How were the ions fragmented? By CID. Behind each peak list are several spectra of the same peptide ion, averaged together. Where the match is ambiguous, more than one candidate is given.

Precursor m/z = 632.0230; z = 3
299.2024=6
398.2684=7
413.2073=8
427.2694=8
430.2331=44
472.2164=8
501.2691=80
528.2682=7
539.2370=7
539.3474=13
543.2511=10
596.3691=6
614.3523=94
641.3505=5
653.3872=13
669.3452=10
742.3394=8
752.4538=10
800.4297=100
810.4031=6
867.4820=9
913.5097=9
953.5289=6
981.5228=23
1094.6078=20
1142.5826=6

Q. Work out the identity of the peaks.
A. 430.2331 -> y4, 501.2691 -> y5, 614.3523 -> y6, 800.4297 -> y7, 913.5097 -> y8, 1142.5826 -> y10, 539.3474 -> b6, 596.3691 -> b7, 653.3872 -> b8, 752.4538 -> b9, 867.4820 -> b10, 981.5228 -> b11, 1094.6078 -> b12, 413.2073 -> y4-NH3, 669.3452 -> y13-H2O++, 953.5289 -> a11

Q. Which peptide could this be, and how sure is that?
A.
1) LAAAVLGGVDNIWIAPGTR (99%)

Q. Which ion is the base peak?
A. m/z 800.4297 is y7: the last 7 residues (WIAPGTR), charge 1+.